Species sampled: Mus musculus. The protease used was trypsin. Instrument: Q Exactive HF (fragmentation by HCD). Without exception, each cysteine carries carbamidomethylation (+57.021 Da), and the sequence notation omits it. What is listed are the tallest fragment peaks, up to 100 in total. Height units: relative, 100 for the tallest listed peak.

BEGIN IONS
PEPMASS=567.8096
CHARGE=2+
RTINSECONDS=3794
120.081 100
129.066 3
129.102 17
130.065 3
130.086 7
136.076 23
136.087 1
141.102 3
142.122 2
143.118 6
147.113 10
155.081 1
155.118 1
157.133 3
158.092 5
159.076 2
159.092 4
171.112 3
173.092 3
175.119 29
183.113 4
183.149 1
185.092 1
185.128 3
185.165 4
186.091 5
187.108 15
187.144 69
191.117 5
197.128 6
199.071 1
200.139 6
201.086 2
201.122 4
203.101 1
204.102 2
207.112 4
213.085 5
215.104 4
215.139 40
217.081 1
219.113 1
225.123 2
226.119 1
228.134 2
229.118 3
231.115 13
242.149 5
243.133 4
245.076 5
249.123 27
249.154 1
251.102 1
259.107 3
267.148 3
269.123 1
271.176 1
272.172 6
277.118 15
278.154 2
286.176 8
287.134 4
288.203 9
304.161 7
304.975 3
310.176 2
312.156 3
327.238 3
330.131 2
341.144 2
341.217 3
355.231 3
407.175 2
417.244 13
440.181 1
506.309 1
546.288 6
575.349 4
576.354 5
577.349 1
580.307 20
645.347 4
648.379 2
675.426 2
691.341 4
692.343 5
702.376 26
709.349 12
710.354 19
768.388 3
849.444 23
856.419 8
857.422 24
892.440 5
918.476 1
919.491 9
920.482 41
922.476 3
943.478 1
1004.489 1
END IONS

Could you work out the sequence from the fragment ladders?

The precursor appears at m/z 567.8096 with charge 2+; its neutral mass is 1133.605 Da.

From a start of water plus a proton (19.018), the y ions read from the C-terminal end:
y1 175.119: +156.101 = R
y2 288.203: +113.084 = L/I
y3 417.244: +129.041 = E
y4 546.288: +129.044 = E
y ion 702.376: +156.088 = a mass that would fit R, or G + V
y ion 849.444: +147.068 = F
y ion 920.482: +71.038 = A
From the last y ion to the intact peptide (MH+): 214.13 = a mass that would fit L/I + T

The b ladder begins at 1.007 (a proton) and is read from the N-terminus:
b2 215.139: +214.132 = a mass that would fit L/I + T
b3 286.176: +71.037 = A

Sequence with mass gaps: [214.132 Da]AF[156.088 Da]EELR. L = Leu or Ile.

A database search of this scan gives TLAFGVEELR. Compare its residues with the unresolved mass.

TL accounts for the 214.132 gap (calc. 214.132).
GV accounts for the 156.088 gap (calc. 156.090).
The whole peptide comes to 1133.608 Da, against 1133.605 measured.

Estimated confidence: 99%
Assigned peaks: 175.119 y1, 288.203 y2, 417.244 y3, 546.288 y4, 702.376 y6, 849.444 y7, 920.482 y8, 215.139 b2, 286.176 b3, 158.092 y1-NH3, 271.176 y2-NH3, 197.128 b2-H2O, 187.144 a2, 157.133 internal LA-CO, 185.128 internal LA, 191.117 internal AF-CO, 201.122 internal VE-CO, 219.113 internal AF, 225.123 internal EL-H2O, 229.118 internal VE, 243.133 internal EL, 120.081 imm. F